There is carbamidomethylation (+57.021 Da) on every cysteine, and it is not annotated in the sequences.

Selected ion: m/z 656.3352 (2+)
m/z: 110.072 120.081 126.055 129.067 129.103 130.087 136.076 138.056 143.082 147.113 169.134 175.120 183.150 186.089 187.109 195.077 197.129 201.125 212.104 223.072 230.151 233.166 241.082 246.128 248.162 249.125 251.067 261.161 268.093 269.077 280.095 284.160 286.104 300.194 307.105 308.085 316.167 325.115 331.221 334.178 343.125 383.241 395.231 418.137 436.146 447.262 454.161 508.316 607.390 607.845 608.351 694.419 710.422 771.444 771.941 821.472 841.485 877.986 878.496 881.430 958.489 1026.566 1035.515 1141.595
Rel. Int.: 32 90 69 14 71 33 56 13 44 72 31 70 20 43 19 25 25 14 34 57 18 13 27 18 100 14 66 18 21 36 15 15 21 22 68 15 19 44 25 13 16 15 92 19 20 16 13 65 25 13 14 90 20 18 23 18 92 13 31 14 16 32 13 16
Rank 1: [Acetyl]-QDGQFSVLFTK - likely
Precursor neutral mass: 1310.656 Da
Peak labels:
| m/z | ion |
|---|---|
| 248.162 | y_2 |
| 841.485 | y_7 |
| 395.231 | y_3 |
| 694.419 | y_6 |
| 120.081 | imm(F) |
| 147.113 | y_1 |
| 129.103 | y_1-H2O |
| 508.316 | y_4 |
| 325.115 | b_3-H2O |
| 143.082 | a_1 |
| 186.089 | int(GQ) |
| 269.077 | b_2-NH3 |
| 130.087 | y_1-NH3 |
| 1026.566 | y_9 |
| 607.390 | y_5 |
| 300.194 | int(SVL) |
| 286.104 | b_2 |
| 268.093 | b_2-H2O |
| 316.167 | int(FSV-H2O) |
| 187.109 | int(SV) |
| 230.151 | y_2-H2O |
| 261.161 | int(LF) |
| 343.125 | b_3 |
| 1141.595 | y_10 |
| 447.262 | int(FSVL) |
| 249.125 | int(FT) |
| 334.178 | int(FSV) |
| 454.161 | b_4-NH3 |
| 233.166 | int(LF-CO) |

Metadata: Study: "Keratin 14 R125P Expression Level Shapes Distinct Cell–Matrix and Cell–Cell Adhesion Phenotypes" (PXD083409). organism=Homo sapiens. Recorded for this sample: material: integrin adhesion complexes from keratinocytes; time: 72 h culture; extract: DTBP-crosslinked integrin adhesion complex isolation, in-gel trypsin digestion. For digestion, trypsin was used. Run on Q Exactive HF.